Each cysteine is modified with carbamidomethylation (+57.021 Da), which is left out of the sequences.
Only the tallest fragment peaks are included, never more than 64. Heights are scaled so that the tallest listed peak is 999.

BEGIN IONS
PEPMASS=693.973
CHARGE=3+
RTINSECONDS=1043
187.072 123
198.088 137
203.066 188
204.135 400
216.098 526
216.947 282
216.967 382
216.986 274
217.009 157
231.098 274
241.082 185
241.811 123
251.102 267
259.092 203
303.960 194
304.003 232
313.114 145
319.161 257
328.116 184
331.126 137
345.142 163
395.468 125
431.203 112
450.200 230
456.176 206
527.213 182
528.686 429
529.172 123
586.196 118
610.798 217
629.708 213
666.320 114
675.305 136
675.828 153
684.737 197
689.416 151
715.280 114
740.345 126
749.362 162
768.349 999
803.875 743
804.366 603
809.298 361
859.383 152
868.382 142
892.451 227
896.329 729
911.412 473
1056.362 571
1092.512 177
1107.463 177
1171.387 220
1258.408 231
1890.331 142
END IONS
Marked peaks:
892.451	y8
1092.512	y10 +AE
610.798	y12²⁺ +GA
675.305	y13²⁺ +E
768.349	y15²⁺ +GE
803.875	y16²⁺ +A
911.412	y18²⁺ +SQ
259.092	b2 +EE
666.320	y13-H2O²⁺
859.383	y17-NH3²⁺
241.082	b2-H2O
328.116	b3-H2O
456.176	b4-H2O
527.213	b5-H2O
231.098	a2
345.142	ESQ internal
Shortlist:
* EESQAGEEGAAEGTSETNKR (prob. 90%)
Mods: none
Molecular formula: C80H130N26O39
Intensity explained: 33%
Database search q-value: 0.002
Protein match: Phosphoprotein membrane anchor with glycosphingolipid microdomains 1 (PAG1, F1MQC1)
Protein's organism: Bos taurus
Measured neutral mass: 2078.897 Da
Likely co-fragmented peptide: GASDCSDDEMDGK/2 at m/z 693.74, with y2 204.135, b3 216.098, y3 319.161, b4 331.126, y4 450.200, y7 809.298, y8 896.329, y9 1056.362, y10 1171.387

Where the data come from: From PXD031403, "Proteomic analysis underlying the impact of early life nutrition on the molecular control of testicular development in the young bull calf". Sample species: Bos taurus. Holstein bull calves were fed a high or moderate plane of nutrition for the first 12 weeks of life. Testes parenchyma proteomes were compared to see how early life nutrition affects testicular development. The proteins underwent trypsin digestion. Instrument and fragmentation method: Q Exactive, HCD.